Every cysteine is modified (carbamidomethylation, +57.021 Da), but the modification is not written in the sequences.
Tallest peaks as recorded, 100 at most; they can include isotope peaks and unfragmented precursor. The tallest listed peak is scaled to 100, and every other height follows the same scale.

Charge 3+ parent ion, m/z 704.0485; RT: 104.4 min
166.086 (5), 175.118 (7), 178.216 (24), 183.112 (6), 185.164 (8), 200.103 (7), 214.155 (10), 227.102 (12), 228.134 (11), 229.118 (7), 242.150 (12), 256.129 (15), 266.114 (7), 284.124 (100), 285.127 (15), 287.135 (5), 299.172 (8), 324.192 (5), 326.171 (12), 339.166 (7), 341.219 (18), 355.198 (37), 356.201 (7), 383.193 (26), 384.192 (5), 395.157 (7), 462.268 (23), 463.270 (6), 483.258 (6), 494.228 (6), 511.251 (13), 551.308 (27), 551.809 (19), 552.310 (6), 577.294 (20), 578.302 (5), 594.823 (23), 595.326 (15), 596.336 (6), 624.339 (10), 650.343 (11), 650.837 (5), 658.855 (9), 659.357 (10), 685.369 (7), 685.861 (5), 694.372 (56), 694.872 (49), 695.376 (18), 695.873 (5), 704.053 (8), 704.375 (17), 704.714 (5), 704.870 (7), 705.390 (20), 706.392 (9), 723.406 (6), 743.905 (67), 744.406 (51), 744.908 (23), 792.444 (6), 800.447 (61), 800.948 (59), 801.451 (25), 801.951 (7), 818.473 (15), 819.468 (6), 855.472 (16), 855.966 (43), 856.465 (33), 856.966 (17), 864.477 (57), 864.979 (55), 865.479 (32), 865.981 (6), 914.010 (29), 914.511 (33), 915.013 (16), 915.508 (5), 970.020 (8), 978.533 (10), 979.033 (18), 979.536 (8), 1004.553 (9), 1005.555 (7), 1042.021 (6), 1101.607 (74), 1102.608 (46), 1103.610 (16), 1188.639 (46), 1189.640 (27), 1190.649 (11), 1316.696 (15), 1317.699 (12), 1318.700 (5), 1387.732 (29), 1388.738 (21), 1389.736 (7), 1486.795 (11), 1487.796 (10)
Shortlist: {"GPEVQLVAQSPWLKDSLSR": "secure, 99%"}
Measured neutral mass: 2109.124 Da
Residues whose order the peaks leave open: G1-P2, L13-K14, S16-S18
Interpreted peaks: 175.118 is y1 +R | 462.268 is y4 +SLS | 577.294 is y5 +D | 818.473 is y7 +LK | 1004.553 is y8 +W | 1101.607 is y9 +P | 551.308 is y9++ | 1188.639 is y10 +S | 594.823 is y10++ | 1316.696 is y11 +Q | 658.855 is y11++ | 1387.732 is y12 +A | 694.372 is y12++ | 1486.795 is y13 +V | 743.905 is y13++ | 800.447 is y14++ +L | 864.477 is y15++ +Q | 914.010 is y16++ +V | 978.533 is y17++ +E | 284.124 is b3 +GPE | 383.193 is b4 +V | 511.251 is b5 +Q | 624.339 is b6 +L | 723.406 is b7 +V | 650.343 is y11-NH3++ | 685.369 is y12-H2O++ | 685.861 is y12-NH3++ | 855.472 is y15-H2O++ | 855.966 is y15-NH3++ | 970.020 is y17-NH3++ | 266.114 is b3-H2O | 494.228 is b5-NH3 | 256.129 is a3 | 355.198 is a4 | 483.258 is a5 | 596.336 is a6 | 704.053 is precursor+++ | 200.103 is internal-AQ | 214.155 is internal-QL-CO | 227.102 is internal-PE | 228.134 is internal-VQ | 229.118 is internal-EV | 242.150 is internal-QL | 287.135 is internal-AQS | 299.172 is internal-VAQ | 326.171 is internal-PEV | 341.219 is internal-VQL | 285.127 is b3 isotope | 356.201 is a4 isotope | 463.270 is y4 isotope | 551.809 is y9++ isotope | 552.310 is y9++ 2nd isotope | 578.302 is y5 isotope | 595.326 is y10++ isotope | 659.357 is y11++ isotope | 694.872 is y12++ isotope | 695.376 is y12++ 2nd isotope | 695.873 is y12++ 3rd isotope | 744.406 is y13++ isotope | 744.908 is y13++ 2nd isotope | 800.948 is y14++ isotope | 801.451 is y14++ 2nd isotope | 801.951 is y14++ 3rd isotope | 856.465 is y15-NH3++ isotope | 856.966 is y15-NH3++ 2nd isotope | 864.979 is y15++ isotope | 865.479 is y15++ 2nd isotope | 865.981 is y15++ 3rd isotope | 914.511 is y16++ isotope | 915.013 is y16++ 2nd isotope | 915.508 is y16++ 3rd isotope | 979.033 is y17++ isotope | 979.536 is y17++ 2nd isotope | 1005.555 is y8 isotope | 1102.608 is y9 isotope | 1103.610 is y9 2nd isotope | 1189.640 is y10 isotope | 1190.649 is y10 2nd isotope | 1317.699 is y11 isotope | 1318.700 is y11 2nd isotope | 1388.738 is y12 isotope | 1389.736 is y12 2nd isotope | 1487.796 is y13 isotope

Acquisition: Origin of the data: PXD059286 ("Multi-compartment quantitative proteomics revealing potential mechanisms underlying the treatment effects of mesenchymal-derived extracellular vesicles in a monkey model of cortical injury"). Taxon: Macaca mulatta. The sample: material: depleted plasma; health: cortical injury of primary motor cortex; time: 14 days after injury (before second infusion). The enzyme used for digestion was trypsin. Acquisition: HCD on Orbitrap Fusion Lumos.